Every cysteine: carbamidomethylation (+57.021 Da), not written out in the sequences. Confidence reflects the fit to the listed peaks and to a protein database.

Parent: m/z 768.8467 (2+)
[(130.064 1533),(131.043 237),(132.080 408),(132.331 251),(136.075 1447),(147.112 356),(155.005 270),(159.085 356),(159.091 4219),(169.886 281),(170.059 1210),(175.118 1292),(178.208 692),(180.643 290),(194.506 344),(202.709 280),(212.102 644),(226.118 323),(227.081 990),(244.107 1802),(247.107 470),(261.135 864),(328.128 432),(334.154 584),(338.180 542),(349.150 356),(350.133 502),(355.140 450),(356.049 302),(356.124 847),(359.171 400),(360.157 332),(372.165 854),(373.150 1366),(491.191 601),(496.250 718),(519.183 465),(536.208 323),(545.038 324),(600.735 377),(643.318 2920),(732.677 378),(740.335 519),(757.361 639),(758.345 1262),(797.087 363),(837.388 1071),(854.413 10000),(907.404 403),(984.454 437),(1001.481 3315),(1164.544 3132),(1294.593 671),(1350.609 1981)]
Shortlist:
- WGQ(+0.98)YFPNFGTYR 99%
Modifications: deamidation on Q3 | Mass error: -2.9 ppm | Bond coverage: 10 of 11 | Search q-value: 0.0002 | Protein match: SusC-like TonB-dependent receptor (Fjoh_4814, A5FAF5) | Position in protein: 431-442 | Organism: Flavobacterium johnsoniae
Ion assignments: 854.413 y7; 159.091 immonium W; 1001.481 y8; 1164.544 y9; 643.318 y5; 1350.609 y11; 244.107 b2; 136.075 immonium Y; 373.150 b3; 175.118 y1; 837.388 y7-NH3; 356.124 b3-NH3; 496.250 y4; 212.102 int. PN; 757.361 y6; 338.180 y2; 740.335 y6-NH3; 350.133 int. GQ(+0.98)Y; 519.183 b4-NH3; 355.140 b3-H2O; 984.454 y8-NH3; 359.171 int. FPN; 536.208 b4

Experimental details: Sample: Flavobacterium johnsoniae UW101. The sample: strain: UW101; extract: SDS-PAGE gel bands, trypsin digest. The enzyme used for digestion was trypsin. MS/MS acquired on Orbitrap Fusion Lumos.